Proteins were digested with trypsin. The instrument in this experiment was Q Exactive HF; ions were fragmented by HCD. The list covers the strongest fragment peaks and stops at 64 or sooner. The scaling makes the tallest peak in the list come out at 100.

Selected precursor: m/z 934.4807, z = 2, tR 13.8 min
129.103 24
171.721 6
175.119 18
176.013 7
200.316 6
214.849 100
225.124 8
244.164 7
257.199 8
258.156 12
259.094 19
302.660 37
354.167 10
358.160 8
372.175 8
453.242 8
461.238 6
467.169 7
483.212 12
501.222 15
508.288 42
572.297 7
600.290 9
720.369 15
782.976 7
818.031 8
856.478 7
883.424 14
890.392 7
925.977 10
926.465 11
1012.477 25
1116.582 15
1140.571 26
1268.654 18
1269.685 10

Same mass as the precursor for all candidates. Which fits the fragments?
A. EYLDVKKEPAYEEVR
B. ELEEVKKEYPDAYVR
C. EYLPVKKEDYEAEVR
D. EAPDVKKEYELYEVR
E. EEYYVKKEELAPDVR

B fits best. Matches (b and y ions) = 1 for A, 11 for B, 1 for C, 1 for D and 2 for E.

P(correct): 99%
Ion assignments: y1 175.119; b2-H2O 225.124; int(KK) 257.199; int(EE) 259.094; b3-H2O 354.167; int(EEV) 358.160; b3 372.175; b4-H2O 483.212; b4 501.222; y4 508.288; a5 572.297; b5 600.290; y6 720.369; b7 856.478; y7 883.424; precursor-NH3(2+) 925.977; y8 1012.477; y9 1140.571; y10 1268.654